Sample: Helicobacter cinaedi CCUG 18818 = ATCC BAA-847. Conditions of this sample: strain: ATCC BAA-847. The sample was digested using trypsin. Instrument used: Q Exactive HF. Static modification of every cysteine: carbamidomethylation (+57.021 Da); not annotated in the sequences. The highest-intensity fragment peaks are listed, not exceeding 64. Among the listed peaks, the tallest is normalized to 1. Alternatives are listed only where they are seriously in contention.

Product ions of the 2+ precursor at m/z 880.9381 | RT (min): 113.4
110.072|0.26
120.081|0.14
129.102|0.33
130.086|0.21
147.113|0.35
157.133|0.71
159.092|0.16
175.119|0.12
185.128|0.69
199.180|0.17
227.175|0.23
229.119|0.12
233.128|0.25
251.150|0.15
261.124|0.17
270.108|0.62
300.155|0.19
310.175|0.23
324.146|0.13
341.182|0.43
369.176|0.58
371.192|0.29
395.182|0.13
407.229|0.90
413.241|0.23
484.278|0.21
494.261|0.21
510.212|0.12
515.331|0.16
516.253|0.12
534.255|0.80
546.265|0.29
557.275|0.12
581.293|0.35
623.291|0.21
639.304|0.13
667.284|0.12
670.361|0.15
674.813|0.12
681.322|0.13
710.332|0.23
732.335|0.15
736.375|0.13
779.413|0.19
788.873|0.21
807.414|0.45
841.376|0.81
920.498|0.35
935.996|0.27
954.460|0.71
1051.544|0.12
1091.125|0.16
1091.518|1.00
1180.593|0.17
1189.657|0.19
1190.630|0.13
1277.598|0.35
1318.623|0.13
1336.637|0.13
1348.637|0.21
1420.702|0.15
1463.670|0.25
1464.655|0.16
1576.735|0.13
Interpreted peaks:
147.113  y1
310.175  y2
407.229  y3
494.261  y4
581.293  y5
710.332  y6
841.376  y7
954.460  y8
1091.518  y9
546.265  y9++
1277.598  y10
639.304  y10++
1348.637  y11
674.813  y11++
1463.670  y12
732.335  y12++
1576.735  y13
788.873  y13++
185.128  b2
413.241  b4
484.278  b5
670.361  b6
807.414  b7
920.498  b8
1051.544  b9
1180.593  b10
129.102  y1-H2O
130.086  y1-NH3
1336.637  b12-H2O
157.133  a2
199.180  internal LL-CO
227.175  internal LL
229.119  internal LD
233.128  internal PY-CO
251.150  internal HI
261.124  internal PY
300.155  internal LDA
324.146  internal WH
395.182  internal AWH
510.212  internal DAWH
110.072  Imm-H
159.092  Imm-W
Leading candidate: ALLDAWHIMESSPYK 99%
Modified residues: none; Monoisotopic mass: 1759.8603 Da; Bonds covered: 13 of 14; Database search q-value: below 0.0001; Observed mass: 1759.862 Da; Order not shown by the fragments: A1-L2